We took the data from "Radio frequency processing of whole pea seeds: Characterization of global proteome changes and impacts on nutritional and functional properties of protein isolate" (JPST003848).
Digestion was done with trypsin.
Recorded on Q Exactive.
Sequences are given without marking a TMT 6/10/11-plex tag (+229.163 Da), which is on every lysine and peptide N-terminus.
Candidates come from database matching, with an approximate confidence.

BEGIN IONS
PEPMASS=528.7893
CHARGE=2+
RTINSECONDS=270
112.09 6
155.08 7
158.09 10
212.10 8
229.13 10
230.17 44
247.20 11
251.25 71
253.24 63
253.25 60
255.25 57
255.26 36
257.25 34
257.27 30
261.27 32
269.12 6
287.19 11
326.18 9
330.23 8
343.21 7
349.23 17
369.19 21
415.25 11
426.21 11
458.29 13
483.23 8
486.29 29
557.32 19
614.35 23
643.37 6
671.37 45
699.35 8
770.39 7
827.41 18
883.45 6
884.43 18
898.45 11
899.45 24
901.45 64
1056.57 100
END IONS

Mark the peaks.
112.09 immonium R-17, 158.09 y(1)-17, 212.10 internal-GGP, 230.17 whole tag, 269.12 internal-GGPG, 287.19 b(1), 330.23 a(2), 369.19 y(4)-17, 415.25 b(3), 426.21 y(5)-17, 458.29 a(4), 483.23 y(6)-17, 486.29 b(4), 557.32 b(5), 614.35 b(6), 643.37 a(7), 671.37 b(7), 699.35 y(9), 770.39 y(10), 1056.57 precursor

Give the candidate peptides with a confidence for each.
GAGAAGGPGGR 99%

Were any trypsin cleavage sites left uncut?
Zero missed sites.